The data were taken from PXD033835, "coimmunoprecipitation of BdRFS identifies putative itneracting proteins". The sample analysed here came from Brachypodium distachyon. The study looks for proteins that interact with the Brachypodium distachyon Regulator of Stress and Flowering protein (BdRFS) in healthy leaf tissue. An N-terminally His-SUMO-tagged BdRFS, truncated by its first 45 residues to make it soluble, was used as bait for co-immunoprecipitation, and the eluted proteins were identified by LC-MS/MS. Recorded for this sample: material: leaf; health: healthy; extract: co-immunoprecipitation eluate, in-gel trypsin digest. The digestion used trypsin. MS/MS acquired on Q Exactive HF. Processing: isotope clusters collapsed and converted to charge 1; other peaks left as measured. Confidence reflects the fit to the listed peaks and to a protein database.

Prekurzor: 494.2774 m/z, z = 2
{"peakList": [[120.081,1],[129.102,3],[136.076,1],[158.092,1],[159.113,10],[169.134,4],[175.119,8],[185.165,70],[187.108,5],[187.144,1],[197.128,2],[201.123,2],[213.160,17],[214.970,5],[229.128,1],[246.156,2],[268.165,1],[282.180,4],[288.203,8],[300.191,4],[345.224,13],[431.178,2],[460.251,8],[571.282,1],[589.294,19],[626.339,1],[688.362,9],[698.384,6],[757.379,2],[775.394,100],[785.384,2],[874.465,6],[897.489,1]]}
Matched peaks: 158.092 y1-NH3; 159.113 internal-VS-CO; 175.119 y1; 185.165 a2; 187.108 internal-VS; 213.160 b2; 229.128 y2-NH3; 246.156 y2; 282.180 b3-H2O; 300.191 b3; 345.224 y3; 431.178 internal-SVED; 460.251 y4; 571.282 y5-H2O; 589.294 y5; 688.362 y6; 757.379 y7-H2O; 775.394 y7; 874.465 y8
Ranked matches:
- LVSVEDVAR, 99%
Molecular formula: C42H74N12O15
Organism: Brachypodium distachyon
Precursor neutral mass: 986.540 Da